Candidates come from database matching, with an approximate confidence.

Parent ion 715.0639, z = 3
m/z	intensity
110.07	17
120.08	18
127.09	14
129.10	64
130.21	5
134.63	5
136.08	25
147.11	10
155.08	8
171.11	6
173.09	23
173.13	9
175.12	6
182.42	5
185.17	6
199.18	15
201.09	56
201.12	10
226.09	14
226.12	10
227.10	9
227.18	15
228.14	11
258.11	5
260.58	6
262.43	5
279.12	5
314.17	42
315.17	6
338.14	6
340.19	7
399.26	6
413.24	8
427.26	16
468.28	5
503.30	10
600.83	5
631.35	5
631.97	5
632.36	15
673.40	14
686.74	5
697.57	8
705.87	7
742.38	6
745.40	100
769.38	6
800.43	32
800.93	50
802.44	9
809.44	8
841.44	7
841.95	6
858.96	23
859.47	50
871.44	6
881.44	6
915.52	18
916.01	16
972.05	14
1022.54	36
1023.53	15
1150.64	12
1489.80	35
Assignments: 175.12 (y1) | 503.30 (y4) | 673.40 (y6) | 802.44 (y7) | 859.47 (y8) | 1022.54 (y9) | 1150.64 (y10) | 632.36 (y11++) | 1489.80 (y13) | 745.40 (y13++) | 809.44 (y14++) | 858.96 (y15++) | 915.52 (y16++) | 972.05 (y17++) | 201.09 (b2) | 314.17 (b3) | 427.26 (b4) | 841.44 (y8-H2O) | 800.43 (y14-H2O++) | 800.93 (y14-NH3++) | 173.09 (a2) | 399.26 (a4) | 171.11 (GI internal) | 173.13 (IS-CO internal) | 199.18 (LI-CO internal) | 201.12 (IS internal) | 226.12 (QP internal) | 227.10 (PE internal) | 227.18 (LI internal) | 228.14 (VQ internal) | 340.19 (PEL internal) | 468.28 (PELK internal) | 631.35 (PELKY internal) | 136.08 (imm Y)
Suggested sequence: AELIVQPELKYGEGIQISR (prob. 0.99)
Molecular formula: C96H159N25O30; Mass error: +0.7 ppm; Share of listed intensity explained: 71%; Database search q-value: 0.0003

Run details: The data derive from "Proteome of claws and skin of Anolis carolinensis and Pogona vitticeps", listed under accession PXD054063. Organisms in this study: Anolis carolinensis and Pogona vitticeps. The sample: material: back skin. The peptides come from proteins digested with trypsin. The peptide ions were fragmented by HCD; the mass spectrometer was Orbitrap Exploris 480.